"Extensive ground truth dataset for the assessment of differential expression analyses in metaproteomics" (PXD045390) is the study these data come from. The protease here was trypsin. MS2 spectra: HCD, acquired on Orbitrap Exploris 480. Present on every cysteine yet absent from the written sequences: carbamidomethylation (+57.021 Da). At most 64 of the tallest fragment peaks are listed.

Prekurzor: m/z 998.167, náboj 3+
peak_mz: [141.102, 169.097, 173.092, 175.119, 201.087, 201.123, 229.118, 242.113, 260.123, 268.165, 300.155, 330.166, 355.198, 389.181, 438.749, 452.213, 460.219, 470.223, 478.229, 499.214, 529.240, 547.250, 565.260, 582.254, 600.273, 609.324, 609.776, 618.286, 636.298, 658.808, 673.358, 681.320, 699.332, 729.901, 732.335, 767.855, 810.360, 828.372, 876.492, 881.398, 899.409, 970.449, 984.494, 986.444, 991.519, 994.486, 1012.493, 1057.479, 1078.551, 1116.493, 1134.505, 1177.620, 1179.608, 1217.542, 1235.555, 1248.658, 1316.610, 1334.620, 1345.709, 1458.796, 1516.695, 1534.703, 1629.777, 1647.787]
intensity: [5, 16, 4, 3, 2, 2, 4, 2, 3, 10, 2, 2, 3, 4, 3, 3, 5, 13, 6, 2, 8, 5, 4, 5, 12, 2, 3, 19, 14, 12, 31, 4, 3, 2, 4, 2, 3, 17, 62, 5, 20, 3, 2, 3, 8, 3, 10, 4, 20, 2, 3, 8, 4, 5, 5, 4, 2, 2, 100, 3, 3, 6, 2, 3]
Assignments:
internal AP-CO	141.102
internal AP	169.097
b2	173.092
y1	175.119
internal EA	201.087
internal TV	201.123
internal VE	229.118
b3-H2O	242.113
b3	260.123
internal PAV	268.165
internal VEA	300.155
internal TVE	330.166
internal PAVS	355.198
b4-H2O	389.181
y8^2	438.749
b5-H2O	460.219
internal PAVSD	470.223
b5	478.229
internal PEGGSA	499.214
b6-H2O	547.250
b6	565.260
b7-H2O	618.286
b7	636.298
y13^2	673.358
y14^2	729.901
y8	876.492
y9	991.519
y10	1078.551
b13-H2O	1116.493
b13	1134.505
y11	1177.620
b14-H2O	1217.542
b14	1235.555
y12	1248.658
b15-H2O	1316.610
b15	1334.620
y13	1345.709
y14	1458.796
b17-H2O	1516.695
b17	1534.703
b18-H2O	1629.777
b18	1647.787
Proposed peptides:
#1 TASFASAPEGGSATVEAIPAVSDPGLSTFVR - 99%
Molecular formula: C131H206N34O46
Monoisotopic mass: 2991.4825 Da
Explained intensity: 76%